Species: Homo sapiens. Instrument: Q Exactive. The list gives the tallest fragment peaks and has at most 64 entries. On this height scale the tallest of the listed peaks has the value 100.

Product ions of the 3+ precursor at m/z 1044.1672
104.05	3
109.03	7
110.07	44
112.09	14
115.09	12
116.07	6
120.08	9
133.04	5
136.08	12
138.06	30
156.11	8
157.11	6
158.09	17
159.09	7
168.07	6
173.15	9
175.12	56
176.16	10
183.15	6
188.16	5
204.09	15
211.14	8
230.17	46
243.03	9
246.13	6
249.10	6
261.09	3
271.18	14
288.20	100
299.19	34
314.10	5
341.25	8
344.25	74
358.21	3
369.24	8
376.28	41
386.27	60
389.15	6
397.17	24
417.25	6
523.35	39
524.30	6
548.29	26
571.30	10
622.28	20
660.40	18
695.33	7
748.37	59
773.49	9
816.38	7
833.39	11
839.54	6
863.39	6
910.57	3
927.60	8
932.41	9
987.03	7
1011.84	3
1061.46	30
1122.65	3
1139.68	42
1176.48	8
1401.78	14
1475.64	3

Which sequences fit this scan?
#1 [+229.1629]-RPLFLAPDFDRWLDES[+79.9663]DAEMELR, probability 99%

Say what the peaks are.
imm. M (104.05), imm. R-NH3 (112.09), imm. F (120.08), y1-H2O (157.11), y1-NH3 (158.09), imm. W (159.09), y1 (175.12), int(PL-CO) (183.15), int(PL) (211.14), whole tag (230.17), int(EM) (261.09), y2-NH3 (271.18), y2 (288.20), int(PLF) (358.21), b1 (386.27), y3 (417.25), y4 (548.29), int(DRWL) (571.30), y6 (748.37), y13-H3PO4++ (816.38), b5-NH3 (839.54), y7 (863.39), b6-NH3 (910.57), b6 (927.60), y8-H3PO4 (932.41), y9-H3PO4 (1061.46), b8-NH3 (1122.65), b8 (1139.68), y10-H3PO4 (1176.48), b10 (1401.78), y12-H3PO4 (1475.64)